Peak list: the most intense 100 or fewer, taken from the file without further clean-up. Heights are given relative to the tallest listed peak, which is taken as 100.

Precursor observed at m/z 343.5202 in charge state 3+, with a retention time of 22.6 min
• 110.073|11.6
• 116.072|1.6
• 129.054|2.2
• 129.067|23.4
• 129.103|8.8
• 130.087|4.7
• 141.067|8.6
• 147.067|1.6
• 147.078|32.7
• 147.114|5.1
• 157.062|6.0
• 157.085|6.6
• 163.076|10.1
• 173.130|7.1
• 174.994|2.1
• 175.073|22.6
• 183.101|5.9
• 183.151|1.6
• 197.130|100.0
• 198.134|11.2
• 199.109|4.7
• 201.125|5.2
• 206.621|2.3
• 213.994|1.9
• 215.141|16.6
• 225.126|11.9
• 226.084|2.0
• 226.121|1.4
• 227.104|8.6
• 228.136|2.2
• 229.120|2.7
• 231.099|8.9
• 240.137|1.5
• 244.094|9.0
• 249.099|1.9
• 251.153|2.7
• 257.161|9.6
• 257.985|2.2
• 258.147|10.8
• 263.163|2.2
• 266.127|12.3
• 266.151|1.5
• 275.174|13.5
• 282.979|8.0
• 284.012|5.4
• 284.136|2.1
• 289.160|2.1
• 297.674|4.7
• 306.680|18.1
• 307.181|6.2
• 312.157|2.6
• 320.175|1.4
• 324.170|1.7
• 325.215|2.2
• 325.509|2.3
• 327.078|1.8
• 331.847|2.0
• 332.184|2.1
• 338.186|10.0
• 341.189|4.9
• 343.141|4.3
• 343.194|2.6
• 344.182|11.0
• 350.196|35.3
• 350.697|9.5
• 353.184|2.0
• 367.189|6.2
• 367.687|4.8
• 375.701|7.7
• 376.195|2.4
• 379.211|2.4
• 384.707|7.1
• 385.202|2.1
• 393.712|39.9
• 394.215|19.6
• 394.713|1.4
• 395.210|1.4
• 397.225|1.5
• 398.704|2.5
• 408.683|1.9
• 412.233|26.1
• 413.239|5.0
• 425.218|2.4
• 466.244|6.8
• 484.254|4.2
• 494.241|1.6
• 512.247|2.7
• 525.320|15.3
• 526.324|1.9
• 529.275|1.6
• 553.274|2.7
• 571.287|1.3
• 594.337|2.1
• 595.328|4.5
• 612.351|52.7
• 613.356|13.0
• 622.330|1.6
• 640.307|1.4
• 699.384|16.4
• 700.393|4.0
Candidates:
- ELSSSLHQK (almost certain, 99%)
Modifications: none
Monoisotopic mass: 1027.5298 Da
Precursor mass error: +8.7 ppm
Explained intensity: 61%
Cleavages seen: 7 of 8
From protein: Hyaluronan mediated motility receptor (HMMR, O75330)
Order not shown by the fragments: E1-L2
Matched peaks: 612.351 [y5], 393.712 [y7++], 350.196 [y6++], 147.078 [int(SS-CO)], 412.233 [y3], 175.073 [int(SS)], 394.215 [y7++ 13C], 306.680 [y5++], 215.141 [a2], 699.384 [y6], 525.320 [y4], 275.174 [y2], 613.356 [y5 13C], 266.127 [int(HQ)], 225.126 [b2-H2O], 110.073 [imm H], 258.147 [y2-NH3], 338.186 [int(SLH)], 257.161 [y2-H2O], 350.697 [y6++ 13C], 129.103 [y1-H2O], 173.130 [int(LS-CO)], 384.707 [y7-H2O++], 466.244 [int(SLHQ)], 307.181 [y5++ 13C], 157.062 [int(SS-H2O)], 201.125 [int(LS)], 147.114 [y1], 413.239 [y3 13C], 341.189 [y6-H2O++], 130.087 [y1-NH3], 297.674 [y5-H2O++], 595.328 [y5-NH3], 700.393 [y6 13C], 251.153 [int(LH)], 312.157 [b3-H2O], 425.218 [int(SSLH)], 379.211 [int(LHQ)], 206.621 [y3++], 263.163 [y4++], 594.337 [y5-H2O], 385.202 [y7-NH3++], 526.324 [y4 13C], 394.713 [y7++ 13C2], 320.175 [int(SLH-H2O)], 395.210 [y3-NH3]

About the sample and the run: The sample originates from Homo sapiens. Peptides were produced with trypsin as the protease. Peptides were fragmented with HCD.